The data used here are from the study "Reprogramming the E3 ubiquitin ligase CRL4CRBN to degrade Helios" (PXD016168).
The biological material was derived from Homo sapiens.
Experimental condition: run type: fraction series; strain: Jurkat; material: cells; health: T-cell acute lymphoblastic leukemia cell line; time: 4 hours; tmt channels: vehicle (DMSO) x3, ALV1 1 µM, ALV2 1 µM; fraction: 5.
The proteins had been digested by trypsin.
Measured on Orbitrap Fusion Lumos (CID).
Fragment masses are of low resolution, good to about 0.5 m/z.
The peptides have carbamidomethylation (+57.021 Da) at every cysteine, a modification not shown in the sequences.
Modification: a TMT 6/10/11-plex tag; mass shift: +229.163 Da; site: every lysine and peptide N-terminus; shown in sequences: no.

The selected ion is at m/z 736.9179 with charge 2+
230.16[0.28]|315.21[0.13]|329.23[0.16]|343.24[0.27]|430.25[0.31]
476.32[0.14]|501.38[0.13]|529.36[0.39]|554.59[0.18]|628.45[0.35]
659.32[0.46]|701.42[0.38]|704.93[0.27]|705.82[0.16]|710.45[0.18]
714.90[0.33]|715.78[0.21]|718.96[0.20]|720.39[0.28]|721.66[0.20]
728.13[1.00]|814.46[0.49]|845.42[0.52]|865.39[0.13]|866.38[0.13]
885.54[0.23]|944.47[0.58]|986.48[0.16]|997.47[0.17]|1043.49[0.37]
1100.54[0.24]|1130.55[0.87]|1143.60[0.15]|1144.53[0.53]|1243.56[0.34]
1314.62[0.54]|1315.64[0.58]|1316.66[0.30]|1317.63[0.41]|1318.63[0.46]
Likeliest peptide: LSVVGEATGGPTR (high)
Modified residues: only the fixed ones; Formula: C60[13C]4H110N17[15N]O21; Explained intensity: 49%; From protein: Endothelial zinc finger protein induced by tumor necrosis factor alpha (ZNF71, Q9NQZ8); Residues: 15-27; Observed mass: 1471.821 Da; Stretches of unproven order: G5-E6, P11-R13
Fragment matches: 728.13: prec-18(2+); 1130.55: y_12; 944.47: y_10; 845.42: y_9; 814.46: b_6; 659.32: y_7; 529.36: b_3; 1043.49: y_11; 628.45: b_4; 430.25: y_4 or b_2; 343.24: b_1; 1100.54: b_10; 885.54: b_7; 986.48: b_8; 315.21: a_1; 501.38: a_3